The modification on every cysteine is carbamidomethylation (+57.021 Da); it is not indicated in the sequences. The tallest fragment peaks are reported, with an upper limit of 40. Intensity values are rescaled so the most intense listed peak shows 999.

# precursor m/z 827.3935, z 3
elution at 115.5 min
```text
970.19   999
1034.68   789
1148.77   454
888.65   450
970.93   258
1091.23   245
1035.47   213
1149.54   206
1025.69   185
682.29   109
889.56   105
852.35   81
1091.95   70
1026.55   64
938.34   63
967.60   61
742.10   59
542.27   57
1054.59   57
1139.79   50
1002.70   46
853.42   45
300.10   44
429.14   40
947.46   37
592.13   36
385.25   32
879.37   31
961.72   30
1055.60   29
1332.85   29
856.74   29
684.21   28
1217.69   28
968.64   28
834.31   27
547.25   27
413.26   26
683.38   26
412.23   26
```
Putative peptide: ALDIEYM(ox)PAQDYSGLDGVEHIK [strong, 90%]
Mods: oxidation on M7
Calculated mass: 2479.1577 Da
Mass error: +0.4 ppm
Cleavages seen: 10 of 21
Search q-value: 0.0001
Protein's organism: Bdellovibrio bacteriovorus
Measured neutral mass: 2479.159 Da
Residues whose order the peaks leave open: A1-L2, P8-D11, G14-D16, G17-K22
Fragment ions: b3 = 300.10 | a4 = 385.25 | b4 = 413.26 | b5 = 542.27 | y6 = 682.29 | y6 isotope = 683.38 | b7-H2O = 834.31 | b7 = 852.35 | b7 isotope = 853.42 | y16-H2O^2 = 879.37 | y16^2 = 888.65 | y9 = 967.60 | y9 isotope = 968.64 | y17^2 = 970.19 | y18-H2O^2 = 1025.69 | y18^2 = 1034.68 | y10 = 1054.59 | y10 isotope = 1055.60 | y19^2 = 1091.23 | y20^2 = 1148.77 | y11 = 1217.69

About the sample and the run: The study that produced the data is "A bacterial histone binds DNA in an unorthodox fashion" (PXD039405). The sample: organism: Bdellovibrio bacteriovorus; material: cells; extract: sucrose gradient top fraction (soluble cytosolic proteins); method: LTQ Orbitrap Velos, CID, 120 min stepped gradient. The enzyme used for digestion was trypsin. Fragmentation used: CID. Fragments were measured at unit resolution, so match them within 0.5 m/z.